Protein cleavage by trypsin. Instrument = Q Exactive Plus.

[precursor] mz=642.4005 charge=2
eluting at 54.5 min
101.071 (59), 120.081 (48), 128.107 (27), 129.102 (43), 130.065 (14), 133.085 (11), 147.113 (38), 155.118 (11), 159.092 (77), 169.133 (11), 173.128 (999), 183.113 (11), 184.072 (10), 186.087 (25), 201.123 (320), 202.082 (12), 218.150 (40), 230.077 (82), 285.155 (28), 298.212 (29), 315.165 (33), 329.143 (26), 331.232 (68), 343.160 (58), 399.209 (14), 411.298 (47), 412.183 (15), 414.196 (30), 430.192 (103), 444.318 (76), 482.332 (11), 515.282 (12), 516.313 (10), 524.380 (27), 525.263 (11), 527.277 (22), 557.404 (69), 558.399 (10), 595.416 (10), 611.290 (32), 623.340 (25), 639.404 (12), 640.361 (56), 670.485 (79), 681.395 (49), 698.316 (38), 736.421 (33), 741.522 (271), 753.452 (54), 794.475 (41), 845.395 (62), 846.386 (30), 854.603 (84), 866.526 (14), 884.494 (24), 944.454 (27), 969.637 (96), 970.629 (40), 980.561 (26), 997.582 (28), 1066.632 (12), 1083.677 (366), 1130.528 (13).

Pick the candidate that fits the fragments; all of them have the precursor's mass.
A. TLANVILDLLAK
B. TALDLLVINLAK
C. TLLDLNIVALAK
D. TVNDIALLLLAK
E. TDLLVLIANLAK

D
b and y ions with a match: 5 for A, 4 for B, 4 for C, 13 for D and 5 for E.

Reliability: very strong, 99%
Marked peaks: 129.10 (y1-H2O) | 147.11 (y1) | 173.13 (a2) | 183.11 (b2-H2O) | 201.12 (b2) | 202.08 (int ND-CO) | 218.15 (y2) | 230.08 (int ND) | 298.21 (int IAL) | 315.17 (b3) | 329.14 (int VND) | 331.23 (y3) | 343.16 (int NDI) | 411.30 (int IALL) | 412.18 (b4-H2O) | 414.20 (int NDIA) | 430.19 (b4) | 444.32 (y4) | 525.26 (b5-H2O) | 557.40 (y5) | 670.49 (y6) | 741.52 (y7) | 854.60 (y8) | 969.64 (y9) | 1083.68 (y10)